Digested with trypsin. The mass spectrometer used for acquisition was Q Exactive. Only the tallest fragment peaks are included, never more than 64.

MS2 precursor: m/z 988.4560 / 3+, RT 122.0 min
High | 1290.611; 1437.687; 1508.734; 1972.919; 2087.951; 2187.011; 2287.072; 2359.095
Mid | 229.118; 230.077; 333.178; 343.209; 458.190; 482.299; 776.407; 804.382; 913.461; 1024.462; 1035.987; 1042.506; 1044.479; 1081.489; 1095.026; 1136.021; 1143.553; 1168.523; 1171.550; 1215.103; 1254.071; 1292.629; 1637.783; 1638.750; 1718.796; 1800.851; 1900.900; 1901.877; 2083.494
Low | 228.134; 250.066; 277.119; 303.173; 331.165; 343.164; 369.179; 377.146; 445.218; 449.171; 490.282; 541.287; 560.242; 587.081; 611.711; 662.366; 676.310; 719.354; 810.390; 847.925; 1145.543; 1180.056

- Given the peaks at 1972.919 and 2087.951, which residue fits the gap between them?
  Between the peaks lies a gap of 115.032, matching asparagine (N) with deamidation, for which the residue mass is 115.027.

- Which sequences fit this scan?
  {"DLNDFATVN(+0.98)ATYEAFFTEHNATFPAR": "high"}

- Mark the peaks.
  y18+ 2087.95; y21+ 2359.10; y19+ 2187.01; y11+ 1290.61; y13+ 1508.73; y12+ 1437.69; y17+ 1972.92; y16+ 1901.88; y10+ 1143.55; y9+ 1042.51; b4+ 458.19; y14+ 1637.78; y8+ 913.46; y3+ 343.21; y15+ 1800.85; b2+ 229.12; y20-NH3++ 1136.02; y7+ 776.41; internal ND 230.08; y18++ 1044.48; y21-NH3++ 1171.55; b3+ 343.16; y14-H2O++ 810.39; y12++ 719.35; y6+ 662.37; y4+ 490.28; internal NDF 377.15; internal LN 228.13; y21++ 1180.06

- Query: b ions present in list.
  b2, b3 and b4.